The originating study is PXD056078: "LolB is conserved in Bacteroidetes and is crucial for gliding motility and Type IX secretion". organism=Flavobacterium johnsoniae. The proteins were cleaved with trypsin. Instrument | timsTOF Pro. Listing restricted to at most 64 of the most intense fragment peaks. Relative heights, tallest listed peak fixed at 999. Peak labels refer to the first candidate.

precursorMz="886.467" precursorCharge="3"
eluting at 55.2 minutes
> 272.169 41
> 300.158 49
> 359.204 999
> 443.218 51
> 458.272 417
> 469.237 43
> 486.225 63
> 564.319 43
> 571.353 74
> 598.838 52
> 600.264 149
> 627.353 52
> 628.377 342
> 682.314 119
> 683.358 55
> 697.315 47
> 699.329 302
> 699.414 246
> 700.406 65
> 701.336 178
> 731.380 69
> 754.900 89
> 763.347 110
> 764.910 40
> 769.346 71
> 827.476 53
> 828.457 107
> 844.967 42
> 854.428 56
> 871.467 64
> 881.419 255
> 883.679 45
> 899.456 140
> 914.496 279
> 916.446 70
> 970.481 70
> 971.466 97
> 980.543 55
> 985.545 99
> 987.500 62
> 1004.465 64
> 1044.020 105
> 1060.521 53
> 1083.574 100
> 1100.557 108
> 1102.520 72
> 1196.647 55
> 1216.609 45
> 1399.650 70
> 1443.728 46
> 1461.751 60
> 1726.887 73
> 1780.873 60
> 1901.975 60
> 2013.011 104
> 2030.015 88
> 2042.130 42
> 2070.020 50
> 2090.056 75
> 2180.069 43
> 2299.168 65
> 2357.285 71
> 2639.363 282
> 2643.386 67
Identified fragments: 300.158 b3, 359.204 y3, 458.272 y4, 486.225 b5, 571.353 y5, 600.264 b6, 628.377 y6, 682.314 b7-NH3, 699.329 b7, 699.414 y7, 731.380 y14²⁺, 769.346 b8-NH3, 827.476 y8, 871.467 y17-NH3²⁺, 881.419 b9-H2O, 899.456 b9, 914.496 y9, 970.481 b10, 985.545 y10, 1083.574 b11, 1196.647 b12, 1216.609 y12-NH3, 1443.728 y14-H2O, 1461.751 y14, 1726.887 b17-NH3, 2013.011 b20-NH3, 2030.015 b20, 2070.020 b21-NH3, 2299.168 b23
Putative peptide: ALDDANVSIAIINNTFASQAGLVPSR (0.99)
Formula: C115H189N33O39
Theoretical neutral mass: 2656.3820 Da
Bonds covered: 16 of 25
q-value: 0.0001
Protein match: Lipoprotein (SAMN05444388_11834, A0A1M5VLB3)
Protein positions: 189-214
Organism: Flavobacterium johnsoniae
Precursor neutral mass: 2656.379 Da
Order not shown by the fragments: A1-D3, D4-A5, S8-I9, N13-F16, P24-R26